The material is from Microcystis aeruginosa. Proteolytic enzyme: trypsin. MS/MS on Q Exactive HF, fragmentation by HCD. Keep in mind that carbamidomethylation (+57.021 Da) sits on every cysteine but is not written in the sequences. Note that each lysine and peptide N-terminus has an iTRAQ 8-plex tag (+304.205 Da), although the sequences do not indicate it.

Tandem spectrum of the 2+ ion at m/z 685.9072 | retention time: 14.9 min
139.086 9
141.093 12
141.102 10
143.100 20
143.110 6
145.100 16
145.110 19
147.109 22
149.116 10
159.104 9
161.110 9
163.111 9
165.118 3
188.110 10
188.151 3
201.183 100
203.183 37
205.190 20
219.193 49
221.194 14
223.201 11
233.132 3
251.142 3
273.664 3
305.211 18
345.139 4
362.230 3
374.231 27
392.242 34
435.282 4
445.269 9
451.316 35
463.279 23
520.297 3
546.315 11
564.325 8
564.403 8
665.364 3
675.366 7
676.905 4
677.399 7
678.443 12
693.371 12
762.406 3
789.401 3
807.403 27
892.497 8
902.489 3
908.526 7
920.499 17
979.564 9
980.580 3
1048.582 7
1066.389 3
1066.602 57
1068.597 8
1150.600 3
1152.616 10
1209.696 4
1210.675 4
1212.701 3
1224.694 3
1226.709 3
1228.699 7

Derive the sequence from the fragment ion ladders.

The 2+ precursor at m/z 685.9072 corresponds to a neutral mass of 1369.800 Da.

y series, C-terminal end first, starting from the mass of water plus a proton (19.018):
y1 451.316: +432.298 = K(+304.21)
y2 564.403: +113.087 = L/I
y3 678.443: +114.040 = N
y5 908.526: +230.083 = a gap, perhaps E + T
y6 979.564: +71.038 = A
Taking the last y ion from MH+ leaves 391.24 = S with the terminal +304.21

The b ladder begins at 1.007 (a proton) and is read from the N-terminus:
b1 392.242: +391.235 = S with the terminal +304.21
b2 463.279: +71.037 = A
b3 564.325: +101.046 = T
b4 693.371: +129.046 = E
b5 807.403: +114.032 = N
b6 920.499: +113.096 = L/I
Subtracting water and the last b ion from MH+: 432.30 = K(+304.21)

Calculated mass 1369.803 Da; matched peptide SATENLK. Telling L from I takes more than these masses.

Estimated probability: 99%
Peak annotations:
- 305.211: tag ion
- 345.139: int(TEN)
- 392.242: b1+
- 435.282: a2+
- 445.269: b2-H2O+
- 451.316: y1+
- 463.279: b2+
- 546.315: b3-H2O+
- 564.325: b3+
- 564.403: y2+
- 675.366: b4-H2O+
- 676.905: precursor-H2O++
- 677.399: precursor-NH3++
- 678.443: y3+
- 693.371: b4+
- 789.401: b5-H2O+
- 807.403: b5+
- 892.497: a6+
- 902.489: b6-H2O+
- 908.526: y5+
- 920.499: b6+
- 979.564: y6+